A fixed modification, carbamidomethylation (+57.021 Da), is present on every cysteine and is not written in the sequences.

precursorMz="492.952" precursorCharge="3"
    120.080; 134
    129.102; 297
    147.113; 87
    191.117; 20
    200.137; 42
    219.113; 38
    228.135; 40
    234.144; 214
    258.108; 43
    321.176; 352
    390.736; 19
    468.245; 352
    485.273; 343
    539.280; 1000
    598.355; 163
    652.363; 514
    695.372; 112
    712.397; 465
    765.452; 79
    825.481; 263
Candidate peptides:
* KVGEALNLLAFSSK (almost certain, 99%)
Molecular formula: C67H113N17O20
Explained intensity: 100%
Backbone bonds with an ion: 9 of 13
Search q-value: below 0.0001
Protein's organism: Pseudomonas putida
Order not fixed by the main ion series: K1-A5
Ions assigned: 539.280 -> y5, 652.363 -> y6, 712.397 -> b7, 468.245 -> y4, 321.176 -> y3, 485.273 -> b5, 129.102 -> y1-H2O, 825.481 -> b8, 234.144 -> y2, 598.355 -> b6, 120.080 -> Imm-F, 695.372 -> b7-NH3, 147.113 -> y1, 765.452 -> y7, 258.108 -> int(GEA), 200.137 -> int(LN-CO), 228.135 -> int(LN), 219.113 -> int(AF), 191.117 -> int(AF-CO)

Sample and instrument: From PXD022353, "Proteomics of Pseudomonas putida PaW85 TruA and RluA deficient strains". The sample analysed here came from Pseudomonas putida KT2440. Sample details: strain: PaW85 (KT2440 isogenic); material: whole cells; genotype: wild type; medium: M9 glucose + casamino acids; time: mid-log phase. The digest was prepared with trypsin. Recorded on LTQ Orbitrap XL.